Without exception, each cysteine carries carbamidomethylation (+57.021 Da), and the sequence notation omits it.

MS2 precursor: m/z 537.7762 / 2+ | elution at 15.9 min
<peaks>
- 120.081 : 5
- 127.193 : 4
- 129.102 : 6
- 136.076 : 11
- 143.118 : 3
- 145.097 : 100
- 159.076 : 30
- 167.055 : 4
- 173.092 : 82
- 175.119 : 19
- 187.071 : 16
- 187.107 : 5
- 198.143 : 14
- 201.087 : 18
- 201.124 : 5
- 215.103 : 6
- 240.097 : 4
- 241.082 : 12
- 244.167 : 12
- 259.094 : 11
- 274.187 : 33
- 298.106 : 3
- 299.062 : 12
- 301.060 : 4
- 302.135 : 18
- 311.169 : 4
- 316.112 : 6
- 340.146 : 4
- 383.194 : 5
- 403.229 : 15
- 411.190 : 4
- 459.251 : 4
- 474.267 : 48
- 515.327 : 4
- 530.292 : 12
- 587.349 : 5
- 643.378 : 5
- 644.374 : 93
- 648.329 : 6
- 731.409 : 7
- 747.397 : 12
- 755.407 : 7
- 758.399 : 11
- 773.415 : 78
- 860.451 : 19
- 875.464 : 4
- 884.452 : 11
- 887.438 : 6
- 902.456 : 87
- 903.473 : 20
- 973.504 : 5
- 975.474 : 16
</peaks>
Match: TAEEGLAEVR
Estimated confidence: almost certain, 99%
Formula: C44H75N13O18; Theoretical neutral mass: 1073.5353 Da; Precursor error: +2.4 ppm; Matched intensity: 74%; Order not shown by the fragments: none
Fragment assignments: 145.097 [a2+], 644.374 [y6+], 902.456 [y8+], 173.092 [b2+], 773.415 [y7+], 474.267 [y4+], 274.187 [y2+], 159.076 [internal EG-CO], 175.119 [y1+], 302.135 [b3+], 201.087 [internal AE], 187.071 [internal EG], 403.229 [y3+], 241.082 [internal EE-H2O], 884.452 [y8-H2O+], 259.094 [internal EE], 755.407 [y7-H2O+], 316.112 [internal EEG], 587.349 [y5+], 973.504 [y9+]

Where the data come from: The enzyme used for digestion was trypsin. Fragmentation was done with HCD.